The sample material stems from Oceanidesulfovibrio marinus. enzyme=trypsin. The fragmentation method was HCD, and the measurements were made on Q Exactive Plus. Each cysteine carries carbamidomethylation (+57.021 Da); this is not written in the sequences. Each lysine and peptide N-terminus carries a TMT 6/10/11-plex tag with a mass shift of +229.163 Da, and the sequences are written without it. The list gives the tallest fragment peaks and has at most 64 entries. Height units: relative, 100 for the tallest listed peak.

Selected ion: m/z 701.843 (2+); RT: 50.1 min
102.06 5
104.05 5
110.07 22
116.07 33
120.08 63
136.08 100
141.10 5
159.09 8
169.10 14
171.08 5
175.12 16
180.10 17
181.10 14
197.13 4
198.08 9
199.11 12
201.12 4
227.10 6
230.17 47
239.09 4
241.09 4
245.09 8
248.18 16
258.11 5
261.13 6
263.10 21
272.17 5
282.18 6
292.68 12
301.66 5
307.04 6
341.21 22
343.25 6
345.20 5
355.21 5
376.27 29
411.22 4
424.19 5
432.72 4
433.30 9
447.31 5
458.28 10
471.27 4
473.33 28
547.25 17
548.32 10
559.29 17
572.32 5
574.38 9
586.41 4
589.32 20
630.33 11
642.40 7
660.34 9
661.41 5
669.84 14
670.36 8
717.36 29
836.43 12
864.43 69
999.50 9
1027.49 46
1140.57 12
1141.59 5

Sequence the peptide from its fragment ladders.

At charge 2+, a precursor m/z of 701.843 gives a neutral mass of 1401.671 Da.

b ladder (N-terminus first), start = proton (1.007):
b1 345.20: +344.19 = D with the terminal +229.16
b3 547.25: +202.05 = a gap that could be D + S
b4 660.34: +113.09 = L/I
b5 717.36: +57.02 = G
b6 864.43: +147.07 = F
b7 1027.49: +163.06 = Y
b8 1140.57: +113.08 = L/I
MH+ minus water minus the last b ion: 244.10 = a gap that could be M(+15.99) + P

Partial sequence: D[202.05]LGFYL[244.10]. Read L as L or I.

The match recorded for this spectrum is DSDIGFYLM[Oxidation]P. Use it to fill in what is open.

- SD: calculated 202.059, observed 202.05
- M[Oxidation]P: calculated 244.088, observed 244.10
The whole peptide comes to 1401.669 Da, against 1401.671 measured.

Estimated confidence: near certain, 99%
Fragment ions:
  104.05 Imm-M
  116.07 y1
  120.08 Imm-F
  136.08 Imm-Y
  199.11 y2-CH4SO
  230.17 intact tag
  245.09 y2-H2O
  261.13 int(LM[Oxidation])
  263.10 y2
  345.20 b1
  424.19 int(YLM[Oxidation])
  547.25 b3
  660.34 b4
  669.84 p-CH4SO++
  717.36 b5
  836.43 a6
  864.43 b6
  999.50 a7
  1027.49 b7
  1140.57 b8